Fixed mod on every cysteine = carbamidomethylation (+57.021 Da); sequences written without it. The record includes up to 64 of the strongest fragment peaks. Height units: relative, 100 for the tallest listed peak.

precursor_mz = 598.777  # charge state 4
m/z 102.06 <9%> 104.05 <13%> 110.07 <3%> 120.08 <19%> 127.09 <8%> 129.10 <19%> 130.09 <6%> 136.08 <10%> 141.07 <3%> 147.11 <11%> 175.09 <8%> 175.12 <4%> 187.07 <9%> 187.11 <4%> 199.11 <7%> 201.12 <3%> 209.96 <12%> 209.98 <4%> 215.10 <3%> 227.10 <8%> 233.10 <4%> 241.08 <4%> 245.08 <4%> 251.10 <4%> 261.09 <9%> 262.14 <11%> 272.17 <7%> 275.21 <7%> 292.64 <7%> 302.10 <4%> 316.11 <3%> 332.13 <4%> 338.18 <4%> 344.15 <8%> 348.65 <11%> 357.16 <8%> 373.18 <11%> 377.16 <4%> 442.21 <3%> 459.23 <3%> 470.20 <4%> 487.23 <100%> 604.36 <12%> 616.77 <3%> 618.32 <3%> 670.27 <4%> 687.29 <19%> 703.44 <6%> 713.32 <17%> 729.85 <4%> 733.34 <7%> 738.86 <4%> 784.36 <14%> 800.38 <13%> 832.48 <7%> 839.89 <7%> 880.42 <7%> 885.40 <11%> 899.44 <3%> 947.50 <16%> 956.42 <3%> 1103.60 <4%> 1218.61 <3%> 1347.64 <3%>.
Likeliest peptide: KDEANELVNFM[Oxidation]EASGNHLDDK - strong, 90%
Modifications: oxidation on M11
Molecular formula: C99H154N28O39S
Calculated monoisotopic mass: 2391.0649 Da
Backbone bonds with an ion: 8 of 20
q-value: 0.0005
Neutral mass: 2391.079 Da
Order taken from the database: K1-E6, N9-F10, M11-A13, S14-L18
Identified fragments: E immonium 102.06; M immonium 104.05; H immonium 110.07; F immonium 120.08; y1-H2O 129.10; y1-NH3 130.09; y1 147.11; b2-NH3 227.10; y2 262.14; int. DEA 316.11; b6^2 344.15; y3 377.16; y11^2 616.77; b6-NH3 670.27; b6 687.29; b7 800.38; y8 885.40; b8 899.44

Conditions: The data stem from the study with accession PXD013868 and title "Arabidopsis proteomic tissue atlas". The sample is from Arabidopsis thaliana. Sample conditions: strain: Columbia-0; genotype: wild type. Cleavage enzyme: trypsin. Acquisition details: instrument Q Exactive HF, fragmentation HCD.